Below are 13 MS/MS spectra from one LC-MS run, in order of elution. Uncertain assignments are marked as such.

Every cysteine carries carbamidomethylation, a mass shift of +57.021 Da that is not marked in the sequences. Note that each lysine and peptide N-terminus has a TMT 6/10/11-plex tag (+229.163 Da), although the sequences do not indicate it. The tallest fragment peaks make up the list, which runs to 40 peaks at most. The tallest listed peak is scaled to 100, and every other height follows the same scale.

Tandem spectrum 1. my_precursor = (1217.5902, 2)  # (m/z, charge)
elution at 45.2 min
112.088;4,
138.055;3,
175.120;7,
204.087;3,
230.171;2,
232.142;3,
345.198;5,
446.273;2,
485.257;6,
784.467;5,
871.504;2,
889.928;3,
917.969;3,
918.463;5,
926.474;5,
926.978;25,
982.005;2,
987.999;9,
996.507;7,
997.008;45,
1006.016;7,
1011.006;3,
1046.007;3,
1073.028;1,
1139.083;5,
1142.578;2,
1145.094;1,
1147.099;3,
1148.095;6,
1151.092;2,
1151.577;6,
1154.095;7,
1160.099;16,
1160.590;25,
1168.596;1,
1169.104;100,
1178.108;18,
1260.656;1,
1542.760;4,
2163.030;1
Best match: DAS[+79.9663]PGRGSHSQSSSPGALTLGR
How sure: 0.90
Modifications: phosphorylation on S3 | Calculated mass: 2433.1601 Da
Identified fragments:
ion	m/z
y1	175.12
y2	232.14
y4	446.27
y8	784.47
y9	871.50
y13	1260.66
y19^2	926.47
b1	345.20
y19-17^2	917.97
b3-98	485.26
precursor-98^2	1168.60
immonium R-17	112.09
cleaved tag	230.17

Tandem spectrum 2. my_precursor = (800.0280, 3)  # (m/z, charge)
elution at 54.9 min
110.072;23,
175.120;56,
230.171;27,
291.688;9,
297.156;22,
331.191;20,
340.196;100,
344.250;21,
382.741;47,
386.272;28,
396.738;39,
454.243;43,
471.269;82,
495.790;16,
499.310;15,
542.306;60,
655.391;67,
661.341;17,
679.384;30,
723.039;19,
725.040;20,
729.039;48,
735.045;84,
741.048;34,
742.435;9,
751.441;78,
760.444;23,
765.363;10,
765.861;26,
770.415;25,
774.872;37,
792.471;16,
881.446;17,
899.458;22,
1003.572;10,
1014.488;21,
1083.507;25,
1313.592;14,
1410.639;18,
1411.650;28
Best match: RHSS[+79.9663]LPTES[+79.9663]DEDIAPAQR
How sure: 0.85
Could also be: RHS[+79.9663]SLPTES[+79.9663]DEDIAPAQR, 0.15
Modifications: phosphorylation on S4 and phosphorylation on S9 | Calculated mass: 2397.0566 Da
Identified fragments for the leading candidate:
ion	m/z
y1	175.12
y4	471.27
y5	542.31
y6	655.39
y7	770.42
y8	899.46
y9	1014.49
b1	386.27
y4-17	454.24
y8-18	881.45
y10-98	1083.51
y12-98	1313.59
b4-98	679.38
b4-98^2	340.20
b5-98	792.47
b5-98^2	396.74
b7-98^2	495.79
PAQ internal	297.16
immonium H	110.07
cleaved tag	230.17

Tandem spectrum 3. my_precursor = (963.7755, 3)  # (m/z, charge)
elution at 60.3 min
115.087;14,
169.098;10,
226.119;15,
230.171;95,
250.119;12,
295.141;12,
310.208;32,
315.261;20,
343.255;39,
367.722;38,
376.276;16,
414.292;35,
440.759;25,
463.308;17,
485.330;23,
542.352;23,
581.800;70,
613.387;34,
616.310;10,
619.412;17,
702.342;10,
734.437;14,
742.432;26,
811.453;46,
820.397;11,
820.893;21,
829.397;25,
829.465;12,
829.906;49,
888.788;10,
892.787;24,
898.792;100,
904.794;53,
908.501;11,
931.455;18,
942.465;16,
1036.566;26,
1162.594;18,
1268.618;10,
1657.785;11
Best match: LAAGAES[+79.9663]PQPASGNS[+79.9663]PSEDDRSK
How sure: 0.70
Could also be: LAAGAES[+79.9663]PQPAS[+79.9663]GNSPSEDDRSK, 0.15; LAAGAESPQPAS[+79.9663]GNS[+79.9663]PSEDDRSK, 0.10
Identified fragments for the leading candidate:
ion	m/z
y1	376.28
y2	463.31
y3	619.41
y3^2	310.21
y4	734.44
y4^2	367.72
y8	1162.59
y8^2	581.80
b1	343.26
b2	414.29
b3	485.33
b4	542.35
b5	613.39
b6	742.43
y9-98^2	616.31
y14-98^2	829.40
b7-98	811.45
b8-98	908.50
b9-98	1036.57
a1	315.26
PA internal	169.10
PQ internal	226.12
cleaved tag	230.17
y14-98^2 13C	829.91

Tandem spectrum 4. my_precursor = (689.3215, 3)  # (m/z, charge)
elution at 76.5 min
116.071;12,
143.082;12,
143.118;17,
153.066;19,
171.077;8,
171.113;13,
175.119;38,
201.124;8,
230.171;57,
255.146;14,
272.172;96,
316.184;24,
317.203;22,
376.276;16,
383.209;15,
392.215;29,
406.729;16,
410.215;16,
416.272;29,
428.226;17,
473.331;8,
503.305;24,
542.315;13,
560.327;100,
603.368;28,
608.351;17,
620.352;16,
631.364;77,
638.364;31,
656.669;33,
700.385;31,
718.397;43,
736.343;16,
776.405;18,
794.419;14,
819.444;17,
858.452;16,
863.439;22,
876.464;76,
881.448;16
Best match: SVSGASTGLSSS[+79.9663]PLSS[+79.9663]PR
How sure: 0.55
Could also be: SVSGASTGLS[+79.9663]SSPLSS[+79.9663]PR, 0.15; SVSGASTGLSS[+79.9663]SPLSS[+79.9663]PR, 0.15; SVSGASTGLSSS[+79.9663]PLS[+79.9663]SPR, 0.05
Identified fragments for the leading candidate:
ion	m/z
y1	175.12
y2	272.17
y6	736.34
b1	317.20
b2	416.27
b3	503.31
b4	560.33
b5	631.36
b6	718.40
b7	819.44
b8	876.46
y2-17	255.15
y4-98	428.23
y6-98	638.36
b4-18	542.32
b6-18	700.39
b8-18	858.45
a5	603.37
GL-28 internal	143.12
GL internal	171.11
LS internal	201.12
cleaved tag	230.17

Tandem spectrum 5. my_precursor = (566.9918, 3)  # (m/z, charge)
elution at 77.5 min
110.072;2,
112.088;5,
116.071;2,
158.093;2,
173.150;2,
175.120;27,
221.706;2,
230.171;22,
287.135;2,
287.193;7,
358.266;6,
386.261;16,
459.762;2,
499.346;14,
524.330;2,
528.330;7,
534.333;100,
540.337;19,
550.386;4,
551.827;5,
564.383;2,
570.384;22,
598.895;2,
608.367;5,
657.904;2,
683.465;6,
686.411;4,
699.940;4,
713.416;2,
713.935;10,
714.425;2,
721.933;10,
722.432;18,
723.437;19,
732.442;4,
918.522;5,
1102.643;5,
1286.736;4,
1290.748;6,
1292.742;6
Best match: GVIAISKS[+79.9663]TER
How sure: 0.85
Could also be: GVIAISKST[+79.9663]ER, 0.10; GVIAIS[+79.9663]KSTER, 0.05
Modifications: phosphorylation on S8 | Calculated mass: 1697.9483 Da | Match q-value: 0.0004
Identified fragments for the leading candidate:
ion	m/z
y1	175.12
b1	287.19
b2	386.26
b3	499.35
b4	570.38
b5	683.47
b7^2	564.38
y1-17	158.09
y2-17	287.14
y6-98	918.52
y6-98^2	459.76
y8-98	1102.64
y8-98^2	551.83
y9-98^2	608.37
y10-98^2	657.90
b8-98^2	598.90
b10-98^2	713.94
a2	358.27
precursor-98^3	534.33
immonium R-17	112.09
cleaved tag	230.17

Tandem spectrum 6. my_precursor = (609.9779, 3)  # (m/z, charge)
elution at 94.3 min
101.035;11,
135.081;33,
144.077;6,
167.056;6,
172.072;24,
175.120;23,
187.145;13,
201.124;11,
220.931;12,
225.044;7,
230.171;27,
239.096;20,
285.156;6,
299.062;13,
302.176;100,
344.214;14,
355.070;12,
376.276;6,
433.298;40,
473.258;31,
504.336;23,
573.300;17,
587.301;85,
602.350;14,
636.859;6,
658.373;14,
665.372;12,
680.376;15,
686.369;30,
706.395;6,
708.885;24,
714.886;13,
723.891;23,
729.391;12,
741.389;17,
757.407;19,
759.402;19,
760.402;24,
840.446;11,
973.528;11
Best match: NENVATLSVS[+79.9663]SLER
How sure: 0.45
Could also be: NENVATLSVSS[+79.9663]LER, 0.45
Identified fragments for the leading candidate:
ion	m/z
y1	175.12
b1	344.21
b2	473.26
b3	587.30
b4	686.37
b5	757.41
y5-98	573.30
y7-98	759.40
y9-98	973.53
b6-18	840.45
a4	658.37
NVA internal	285.16
cleaved tag	230.17

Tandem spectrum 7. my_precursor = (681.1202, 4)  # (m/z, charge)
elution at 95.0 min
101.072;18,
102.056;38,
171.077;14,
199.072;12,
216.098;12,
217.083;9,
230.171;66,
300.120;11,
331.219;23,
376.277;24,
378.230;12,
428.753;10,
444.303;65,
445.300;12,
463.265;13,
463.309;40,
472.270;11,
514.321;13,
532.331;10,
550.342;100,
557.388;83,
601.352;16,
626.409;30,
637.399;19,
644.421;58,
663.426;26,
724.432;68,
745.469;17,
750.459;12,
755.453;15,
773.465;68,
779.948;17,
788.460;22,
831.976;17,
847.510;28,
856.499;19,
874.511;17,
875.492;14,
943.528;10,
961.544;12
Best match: TLLSETSSQSSKS[+79.9663]PSLSSK
How sure: 0.90
Could also be: TLLSETSSQSS[+79.9663]KSPSLSSK, 0.05
Modifications: phosphorylation on S13 | Calculated mass: 2720.4454 Da
Identified fragments for the leading candidate:
ion	m/z
y1	376.28
y2	463.31
y3	550.34
y4	663.43
y5	750.46
y6	847.51
b1	331.22
b2	444.30
b3	557.39
b4	644.42
b5	773.47
b6	874.51
b7	961.54
y2-18	445.30
y3-18	532.33
y8-98^2	637.40
y10-98^2	724.43
y11-98^2	788.46
y12-98^2	831.98
y13-98^2	875.49
b4-18	626.41
b5-18	755.45
b6-18	856.50
b7-18	943.53
a5	745.47
SE-18 internal	199.07
SQ internal	216.10
SE internal	217.08
immonium Q	101.07
immonium E	102.06
cleaved tag	230.17

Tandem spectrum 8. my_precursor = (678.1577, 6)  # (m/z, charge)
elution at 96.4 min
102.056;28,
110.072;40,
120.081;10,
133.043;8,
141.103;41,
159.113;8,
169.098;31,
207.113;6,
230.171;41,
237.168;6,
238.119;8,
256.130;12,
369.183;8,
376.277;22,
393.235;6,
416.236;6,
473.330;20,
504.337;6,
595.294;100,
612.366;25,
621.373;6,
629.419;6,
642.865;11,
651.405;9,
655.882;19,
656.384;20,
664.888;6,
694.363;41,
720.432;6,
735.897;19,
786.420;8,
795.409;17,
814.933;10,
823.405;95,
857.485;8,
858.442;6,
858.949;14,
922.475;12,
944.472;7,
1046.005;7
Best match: YSDVEVPASVTGHSFASDGDSGTCSPLRHS[+79.9663]FQK
How sure: 0.80
Could also be: YSDVEVPASVTGHSFASDGDSGTCS[+79.9663]PLRHSFQK, 0.20
Identified fragments for the leading candidate:
ion	m/z
y1	376.28
y2	504.34
y3	651.41
b1	393.24
b3	595.29
b4	694.36
b5	823.41
b6	922.48
y4-98	720.43
y5-98	857.49
y8-98^2	612.37
y9-98^2	655.88
y10-98^2	735.90
y11-98^2	786.42
y12-98^2	814.93
y13-98^2	858.44
y15-98^2	944.47
a5	795.41
PA-28 internal	141.10
PA internal	169.10
PAS-18 internal	238.12
PAS internal	256.13
immonium E	102.06
immonium H	110.07
immonium F	120.08
immonium C(cam)	133.04
cleaved tag	230.17
y9-98^2 13C	656.38

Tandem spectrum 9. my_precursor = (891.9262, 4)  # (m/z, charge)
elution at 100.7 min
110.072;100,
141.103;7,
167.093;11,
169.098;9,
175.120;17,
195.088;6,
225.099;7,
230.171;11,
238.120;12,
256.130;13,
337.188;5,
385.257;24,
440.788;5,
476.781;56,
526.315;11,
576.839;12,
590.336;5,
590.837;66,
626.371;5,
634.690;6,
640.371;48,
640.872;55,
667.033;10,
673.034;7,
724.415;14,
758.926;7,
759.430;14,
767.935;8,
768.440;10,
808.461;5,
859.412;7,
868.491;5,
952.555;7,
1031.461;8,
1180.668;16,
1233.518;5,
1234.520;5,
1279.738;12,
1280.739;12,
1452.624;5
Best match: KYSDVEVPASVTGHSFASDGDSGTCS[+79.9663]PLR
How sure: 0.65
Could also be: KYSDVEVPASVTGHSFASDGDS[+79.9663]GTCSPLR, 0.20; KYSDVEVPASVTGHSFASDGDSGT[+79.9663]CSPLR, 0.10
Identified fragments for the leading candidate:
ion	m/z
y1	175.12
y3	385.26
b4	952.56
b4^2	476.78
b5^2	526.32
b6	1180.67
b6^2	590.84
b7	1279.74
b7^2	640.37
b9^2	724.42
b10^2	767.94
y8-98	859.41
y10-98	1031.46
y12-98	1233.52
b10-18^2	758.93
b11-18^2	808.46
PA-28 internal	141.10
GH-28 internal	167.09
PA internal	169.10
GH internal	195.09
HS internal	225.10
PAS-18 internal	238.12
PAS internal	256.13
immonium H	110.07
cleaved tag	230.17
b7^2 13C	640.87
b10-18^2 13C	759.43
b10^2 13C	768.44
y12-98 13C	1234.52
b7 13C	1280.74

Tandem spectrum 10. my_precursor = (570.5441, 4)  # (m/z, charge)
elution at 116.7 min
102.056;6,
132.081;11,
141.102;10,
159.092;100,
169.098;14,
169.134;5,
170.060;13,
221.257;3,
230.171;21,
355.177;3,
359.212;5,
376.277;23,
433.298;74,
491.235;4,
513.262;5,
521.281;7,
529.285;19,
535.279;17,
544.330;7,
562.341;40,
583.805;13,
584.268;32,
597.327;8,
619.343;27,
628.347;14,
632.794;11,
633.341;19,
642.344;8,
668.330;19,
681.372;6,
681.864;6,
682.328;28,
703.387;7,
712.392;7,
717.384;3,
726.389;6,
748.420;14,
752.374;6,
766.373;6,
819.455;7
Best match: ETS[+79.9663]PTRGEPVPAWEGK
How sure: 0.75
Could also be: ET[+79.9663]SPTRGEPVPAWEGK, 0.20
Identified fragments for the leading candidate:
ion	m/z
y1	376.28
y2	433.30
y3	562.34
y4	748.42
y5	819.46
b1	359.21
b6^2	491.24
b8^2	584.27
b9^2	632.79
b10^2	682.33
b12^2	766.37
y3-18	544.33
b3-98	529.29
b8-98^2	535.28
b9-98^2	583.81
b10-98^2	633.34
b11-98^2	681.86
b12-98^2	717.38
PA-28 internal	141.10
PA internal	169.10
PAW internal	355.18
immonium E	102.06
immonium W	159.09
cleaved tag	230.17

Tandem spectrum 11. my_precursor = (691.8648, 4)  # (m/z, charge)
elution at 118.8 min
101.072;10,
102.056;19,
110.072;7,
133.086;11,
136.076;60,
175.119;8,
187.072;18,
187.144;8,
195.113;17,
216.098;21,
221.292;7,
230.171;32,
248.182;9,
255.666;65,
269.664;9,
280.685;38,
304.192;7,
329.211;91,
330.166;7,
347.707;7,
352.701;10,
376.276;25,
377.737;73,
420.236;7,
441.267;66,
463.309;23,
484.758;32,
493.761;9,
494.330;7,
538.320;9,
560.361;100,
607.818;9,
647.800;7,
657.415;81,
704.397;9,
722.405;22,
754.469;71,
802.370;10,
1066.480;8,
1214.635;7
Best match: AAS[+79.9663]PPSYTLDLGESQLAPPPSK
How sure: 0.90
Modifications: phosphorylation on S3 | Calculated mass: 2763.4138 Da | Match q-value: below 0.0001
Identified fragments:
ion	m/z
y1	376.28
y2	463.31
y3	560.36
y3^2	280.69
y4	657.42
y4^2	329.21
y5	754.47
y5^2	377.74
b3-98	441.27
b4-98	538.32
b6-98	722.41
b6-18	802.37
b8-18	1066.48
b10-98	1214.64
GE internal	187.07
PP internal	195.11
SQ internal	216.10
TLD internal	330.17
immonium Q	101.07
immonium E	102.06
immonium Y	136.08
cleaved tag	230.17

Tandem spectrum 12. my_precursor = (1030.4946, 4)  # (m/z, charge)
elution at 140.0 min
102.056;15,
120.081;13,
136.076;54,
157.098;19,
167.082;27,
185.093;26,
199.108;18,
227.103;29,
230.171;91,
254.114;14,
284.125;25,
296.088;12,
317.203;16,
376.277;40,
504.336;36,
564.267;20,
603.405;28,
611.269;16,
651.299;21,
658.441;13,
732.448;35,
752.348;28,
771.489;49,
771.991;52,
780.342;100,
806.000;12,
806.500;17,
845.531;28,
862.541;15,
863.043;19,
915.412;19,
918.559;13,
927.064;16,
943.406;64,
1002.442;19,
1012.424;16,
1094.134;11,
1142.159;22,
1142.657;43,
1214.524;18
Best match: SSCSEYSPSIES[+79.9663]DPEGFEIS[+79.9663]PEKIIEVQK
How sure: 0.50
Could also be: SSCSEYS[+79.9663]PSIESDPEGFEIS[+79.9663]PEKIIEVQK, 0.45; SSCSEYSPS[+79.9663]IESDPEGFEIS[+79.9663]PEKIIEVQK, 0.05
Identified fragments for the leading candidate:
ion	m/z
y1	376.28
y2	504.34
y3	603.41
y4	732.45
y5	845.53
y7^2	658.44
y9^2	771.49
b1	317.20
b3	564.27
b4	651.30
b5	780.34
b6	943.41
b9	1214.52
y10-98^2	806.00
y11-98^2	862.54
y12-98^2	927.06
y16-98^2	1142.16
b7-18	1012.42
a5	752.35
a6	915.41
SP-28 internal	157.10
SP-18 internal	167.08
SP internal	185.09
PE-28 internal	199.11
PE internal	227.10
PEG internal	284.13
immonium E	102.06
immonium F	120.08
immonium Y	136.08
cleaved tag	230.17
y9^2 13C	771.99
y10-98^2 13C	806.50
y11-98^2 13C	863.04
y16-98^2 13C	1142.66

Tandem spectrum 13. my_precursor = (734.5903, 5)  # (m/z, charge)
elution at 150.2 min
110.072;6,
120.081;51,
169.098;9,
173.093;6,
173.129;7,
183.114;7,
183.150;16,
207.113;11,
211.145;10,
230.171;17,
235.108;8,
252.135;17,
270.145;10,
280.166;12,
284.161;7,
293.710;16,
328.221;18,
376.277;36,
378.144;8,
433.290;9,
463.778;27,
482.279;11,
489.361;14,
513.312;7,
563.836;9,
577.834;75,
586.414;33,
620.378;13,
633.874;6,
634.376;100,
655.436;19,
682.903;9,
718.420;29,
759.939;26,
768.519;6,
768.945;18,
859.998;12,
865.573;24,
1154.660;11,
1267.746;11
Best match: HKSDVEIPATVTAFSFEDDSAPLS[+79.9663]PLK
How sure: 0.99
Modifications: phosphorylation on S24 | Calculated mass: 3667.8995 Da | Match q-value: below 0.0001
Identified fragments:
ion	m/z
y1	376.28
y2	489.36
y3	586.41
y3^2	293.71
y6^2	482.28
b4^2	463.78
b5^2	513.31
b6	1154.66
b6^2	577.83
b7	1267.75
b7^2	634.38
b8^2	682.90
b9^2	718.42
b10^2	768.95
y4-98	655.44
y4-98^2	328.22
y5-98	768.52
y6-98	865.57
y6-98^2	433.29
b10-18^2	759.94
b12-18^2	860.00
PA internal	169.10
AT internal	173.09
IP-28 internal	183.15
FS-28 internal	207.11
IP internal	211.15
FS internal	235.11
PAT-18 internal	252.14
PAT internal	270.15
PLS[+79.9663] internal	378.14
immonium H	110.07
immonium F	120.08
cleaved tag	230.17

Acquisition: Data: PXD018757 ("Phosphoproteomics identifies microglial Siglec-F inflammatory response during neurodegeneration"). Biological source: Mus musculus. Protease: trypsin. For these spectra the fragmentation method was HCD.